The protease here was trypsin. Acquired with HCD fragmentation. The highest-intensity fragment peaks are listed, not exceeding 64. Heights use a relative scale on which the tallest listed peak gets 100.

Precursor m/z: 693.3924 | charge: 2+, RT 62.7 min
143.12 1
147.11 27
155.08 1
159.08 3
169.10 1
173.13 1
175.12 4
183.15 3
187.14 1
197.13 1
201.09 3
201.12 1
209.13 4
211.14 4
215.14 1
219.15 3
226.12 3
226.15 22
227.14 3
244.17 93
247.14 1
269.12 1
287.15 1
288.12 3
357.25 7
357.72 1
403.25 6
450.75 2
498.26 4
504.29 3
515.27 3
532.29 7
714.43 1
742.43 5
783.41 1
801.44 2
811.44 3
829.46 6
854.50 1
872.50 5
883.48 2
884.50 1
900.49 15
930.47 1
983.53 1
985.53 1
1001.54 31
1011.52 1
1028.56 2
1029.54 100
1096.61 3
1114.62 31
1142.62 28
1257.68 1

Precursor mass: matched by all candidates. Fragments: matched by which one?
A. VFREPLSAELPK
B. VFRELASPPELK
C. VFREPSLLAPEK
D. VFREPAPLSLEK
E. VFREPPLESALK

VFREPLSAELPK (A). Series b and y, matched ions: 14 for A, 8 for B, 7 for C, 6 for D and 6 for E.

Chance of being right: 0.99
Explained peaks: 147.11 [y1], 159.08 [int. SA], 173.13 [int. LS-CO], 183.15 [int. PL-CO], 201.09 [int. AE], 201.12 [int. LS], 211.14 [int. PL], 219.15 [a2], 226.15 [y2-H2O], 227.14 [y2-NH3], 244.17 [y2], 247.14 [b2], 288.12 [int. SAE], 357.25 [y3], 403.25 [b3], 450.75 [b8++], 498.26 [int. PLSAE], 504.29 [a4], 515.27 [b9++], 532.29 [b4], 714.43 [a6], 742.43 [b6], 811.44 [b7-H2O], 829.46 [b7], 854.50 [y8], 872.50 [a8], 900.49 [b8], 1001.54 [a9], 1011.52 [b9-H2O], 1029.54 [b9], 1114.62 [a10], 1142.62 [b10]